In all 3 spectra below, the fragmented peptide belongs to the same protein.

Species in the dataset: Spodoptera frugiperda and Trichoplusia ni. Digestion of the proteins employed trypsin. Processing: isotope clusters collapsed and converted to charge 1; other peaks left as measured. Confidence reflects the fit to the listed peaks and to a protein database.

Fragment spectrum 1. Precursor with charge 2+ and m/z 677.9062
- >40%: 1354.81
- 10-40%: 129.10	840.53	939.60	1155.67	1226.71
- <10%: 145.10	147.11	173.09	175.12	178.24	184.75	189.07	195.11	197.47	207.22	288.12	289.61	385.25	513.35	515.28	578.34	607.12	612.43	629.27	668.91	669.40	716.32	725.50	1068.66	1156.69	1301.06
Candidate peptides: {"KASEVDIVKPLR": 0.99}
Peak assignments: 175.12 y1, 288.12 int ASE, 385.25 y3, 513.35 y4, 515.28 b5, 578.34 y10(2+), 612.43 y5, 668.91 prec-H2O(2+), 669.40 prec-NH3(2+), 725.50 y6, 840.53 y7, 939.60 y8, 1068.66 y9, 1155.67 y10, 1226.71 y11, 1354.81 prec

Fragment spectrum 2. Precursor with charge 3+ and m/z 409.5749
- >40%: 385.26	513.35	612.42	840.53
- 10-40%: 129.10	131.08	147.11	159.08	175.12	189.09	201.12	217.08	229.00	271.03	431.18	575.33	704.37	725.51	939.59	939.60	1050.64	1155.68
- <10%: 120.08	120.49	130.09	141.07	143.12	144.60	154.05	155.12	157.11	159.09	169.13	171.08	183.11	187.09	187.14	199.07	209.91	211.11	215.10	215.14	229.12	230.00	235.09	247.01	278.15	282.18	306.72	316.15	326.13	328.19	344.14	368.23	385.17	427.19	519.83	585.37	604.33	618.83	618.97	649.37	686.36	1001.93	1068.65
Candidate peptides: {"ASEVDIVKPLR": 0.99}
Peak assignments: 131.08 a2, 141.07 b2-H2O, 159.08 b2, 175.12 y1, 189.09 int SE-CO, 199.07 int SE-H2O, 201.12 int EV-CO, 211.11 int EV-H2O, 215.10 int VD, 217.08 int SE, 229.12 int EV, 306.72 y5(2+), 316.15 int SEV, 326.13 int EVD-H2O, 328.19 int VDI, 344.14 int EVD, 368.23 y3-NH3, 385.26 y3, 431.18 int SEVD, 513.35 y4, 612.42 y5, 725.51 y6, 840.53 y7, 939.59 y8, 1050.64 y9-H2O, 1068.65 y9, 1155.68 y10

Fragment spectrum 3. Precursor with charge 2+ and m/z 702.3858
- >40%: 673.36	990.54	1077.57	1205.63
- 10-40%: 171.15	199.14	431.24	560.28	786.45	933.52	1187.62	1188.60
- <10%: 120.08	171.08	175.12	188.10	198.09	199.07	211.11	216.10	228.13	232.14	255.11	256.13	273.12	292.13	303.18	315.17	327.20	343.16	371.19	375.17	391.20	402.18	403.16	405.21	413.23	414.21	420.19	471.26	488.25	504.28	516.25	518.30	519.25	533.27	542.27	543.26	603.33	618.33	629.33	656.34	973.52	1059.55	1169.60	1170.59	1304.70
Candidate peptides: {"VVQSGFLLEQAGR": 0.99}
Peak assignments: 120.08 immonium F, 171.15 a2, 175.12 y1, 188.10 int QS-CO, 198.09 int QS-H2O, 199.14 b2, 216.10 int QS, 228.13 int VQ, 232.14 y2, 255.11 int QSG-H2O, 273.12 int QSG, 292.13 int SGF, 303.18 y3, 315.17 int VQS, 327.20 b3, 371.19 int LEQ, 405.21 int SGFL, 413.23 y4-H2O, 414.21 y4-NH3, 420.19 int QSGF, 431.24 y4, 471.26 b5, 542.27 y5-H2O, 543.26 y5-NH3, 560.28 y5, 618.33 b6, 656.34 y6-NH3, 673.36 y6, 786.45 y7, 933.52 y8, 990.54 y9, 1059.55 y10-H2O, 1077.57 y10, 1187.62 y11-H2O, 1188.60 y11-NH3, 1205.63 y11, 1304.70 y12

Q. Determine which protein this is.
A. Programmed cell death 6-interacting protein (LOC113493341, A0A7E5VFQ6, Trichoplusia ni).

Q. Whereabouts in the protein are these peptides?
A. KASEVDIVKPLR (27-38), ASEVDIVKPLR (28-38), VVQSGFLLEQAGR (305-317).

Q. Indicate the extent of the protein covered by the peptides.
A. The protein has 850 residues and they cover 25 of them (3%).